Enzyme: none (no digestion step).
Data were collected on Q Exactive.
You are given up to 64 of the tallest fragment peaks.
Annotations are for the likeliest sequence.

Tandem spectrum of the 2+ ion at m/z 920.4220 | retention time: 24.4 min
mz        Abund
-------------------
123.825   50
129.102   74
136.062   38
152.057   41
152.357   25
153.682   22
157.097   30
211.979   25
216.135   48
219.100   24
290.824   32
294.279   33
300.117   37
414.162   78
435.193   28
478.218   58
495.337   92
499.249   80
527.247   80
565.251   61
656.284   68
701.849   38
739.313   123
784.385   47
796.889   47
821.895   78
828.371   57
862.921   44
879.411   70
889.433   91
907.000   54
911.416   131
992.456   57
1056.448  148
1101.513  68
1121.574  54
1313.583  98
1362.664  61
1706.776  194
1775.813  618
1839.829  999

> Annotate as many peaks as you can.
a2 = 157.097 | b3 = 300.117 | b4 = 414.162 | y4 = 478.218 | a5 = 499.249 | b5 = 527.247 | y5 = 565.251 | b6 = 656.284 | y7 = 739.313 | b7 = 784.385 | y15++ = 828.371 | precursor-H2O++ = 911.416 | y10-CH4SO = 992.456 | y10 = 1056.448 | b10 = 1101.513 | y12 = 1313.583 | y13-CH4SO = 1362.664 | b16 = 1706.776 | precursor = 1839.829

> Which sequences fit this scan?
SPDNIEKGM(ox)ISSSKTDD (99%)